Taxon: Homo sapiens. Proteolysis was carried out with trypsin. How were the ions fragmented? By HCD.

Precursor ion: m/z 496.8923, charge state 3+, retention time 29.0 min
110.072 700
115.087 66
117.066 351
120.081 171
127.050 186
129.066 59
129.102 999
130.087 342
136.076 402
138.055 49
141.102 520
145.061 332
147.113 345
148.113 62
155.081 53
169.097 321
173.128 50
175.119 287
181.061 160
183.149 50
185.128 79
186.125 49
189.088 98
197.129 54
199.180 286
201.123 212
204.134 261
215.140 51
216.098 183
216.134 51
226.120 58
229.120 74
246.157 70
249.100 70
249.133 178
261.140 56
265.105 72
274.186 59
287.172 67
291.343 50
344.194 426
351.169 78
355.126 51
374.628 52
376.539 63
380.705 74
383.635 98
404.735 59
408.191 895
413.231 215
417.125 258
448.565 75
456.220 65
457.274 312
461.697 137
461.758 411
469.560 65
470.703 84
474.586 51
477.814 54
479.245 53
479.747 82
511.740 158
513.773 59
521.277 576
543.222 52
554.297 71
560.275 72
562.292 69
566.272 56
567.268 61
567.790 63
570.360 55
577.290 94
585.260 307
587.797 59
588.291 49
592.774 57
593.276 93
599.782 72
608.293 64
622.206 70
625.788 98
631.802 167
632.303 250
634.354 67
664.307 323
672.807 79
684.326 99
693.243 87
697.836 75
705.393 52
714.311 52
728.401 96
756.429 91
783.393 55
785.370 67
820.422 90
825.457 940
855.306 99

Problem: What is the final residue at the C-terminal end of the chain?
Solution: Lysine, K.

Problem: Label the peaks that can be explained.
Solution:
- 147.113: y1 +K
- 204.134: y2 +G
- 351.169: y3 +M(ox)
- 408.191: y4 +G
- 521.277: y5 +I
- 261.140: y5(2+)
- 634.354: y6 +L
- 705.393: y7 +A
- 820.422: y8 +D
- 479.245: y9(2+) +H
- 608.293: y11(2+) +EE
- 672.807: y12(2+) +E
- 145.061: b2 +GS
- 855.306: b8
- 129.102: y1-H2O
- 130.087: y1-NH3
- 186.125: y2-H2O
- 287.172: y3-CH4SO
- 344.194: y4-CH4SO
- 457.274: y5-CH4SO
- 570.360: y6-CH4SO
- 756.429: y8-CH4SO
- 599.782: y11-NH3(2+)
- 664.307: y12-NH3(2+)
- 127.050: b2-H2O
- 383.635: b7-H2O(2+)
- 117.066: a2
- 110.072: imm. H

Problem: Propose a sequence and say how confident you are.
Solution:
1) GSEEEHDALIGM(ox)GK: 0.99